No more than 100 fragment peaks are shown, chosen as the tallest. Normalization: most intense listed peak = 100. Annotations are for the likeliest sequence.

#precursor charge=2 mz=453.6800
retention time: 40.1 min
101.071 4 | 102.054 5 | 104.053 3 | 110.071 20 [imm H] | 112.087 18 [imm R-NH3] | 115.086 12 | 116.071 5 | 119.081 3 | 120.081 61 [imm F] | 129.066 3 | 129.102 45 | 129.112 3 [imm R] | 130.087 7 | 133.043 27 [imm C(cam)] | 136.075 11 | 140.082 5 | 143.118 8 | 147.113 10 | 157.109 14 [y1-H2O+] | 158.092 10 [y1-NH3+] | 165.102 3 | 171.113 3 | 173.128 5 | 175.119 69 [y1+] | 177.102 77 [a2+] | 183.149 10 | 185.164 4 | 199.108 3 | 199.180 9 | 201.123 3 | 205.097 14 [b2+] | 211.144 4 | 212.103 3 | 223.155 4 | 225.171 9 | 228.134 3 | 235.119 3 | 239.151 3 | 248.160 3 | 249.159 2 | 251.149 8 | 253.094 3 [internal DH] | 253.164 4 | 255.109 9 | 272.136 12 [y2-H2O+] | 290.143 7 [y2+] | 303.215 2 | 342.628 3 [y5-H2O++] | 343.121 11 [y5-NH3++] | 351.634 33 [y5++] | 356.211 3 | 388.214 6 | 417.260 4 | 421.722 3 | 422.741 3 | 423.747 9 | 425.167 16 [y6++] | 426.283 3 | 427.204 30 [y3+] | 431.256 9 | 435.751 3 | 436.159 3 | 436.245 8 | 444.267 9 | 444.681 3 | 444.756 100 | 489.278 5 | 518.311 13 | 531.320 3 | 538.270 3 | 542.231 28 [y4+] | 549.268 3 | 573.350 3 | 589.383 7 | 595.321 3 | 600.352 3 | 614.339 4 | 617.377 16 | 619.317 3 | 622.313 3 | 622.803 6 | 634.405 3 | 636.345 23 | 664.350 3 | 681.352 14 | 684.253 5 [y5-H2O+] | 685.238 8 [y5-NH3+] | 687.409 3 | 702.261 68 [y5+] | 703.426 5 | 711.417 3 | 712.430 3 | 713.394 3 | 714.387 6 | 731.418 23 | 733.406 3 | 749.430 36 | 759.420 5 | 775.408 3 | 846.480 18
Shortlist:
- GFC(cam)DHDR, confident
Precursor error: +0.5 ppm
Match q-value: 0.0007
Precursor neutral mass: 905.345 Da
Specificity: one end was not made by the enzyme

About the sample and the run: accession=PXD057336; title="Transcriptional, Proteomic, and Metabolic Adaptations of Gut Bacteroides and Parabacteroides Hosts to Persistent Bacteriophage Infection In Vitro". Protease for the digest: trypsin. Instrument = Orbitrap Exploris 480; fragmentation = HCD.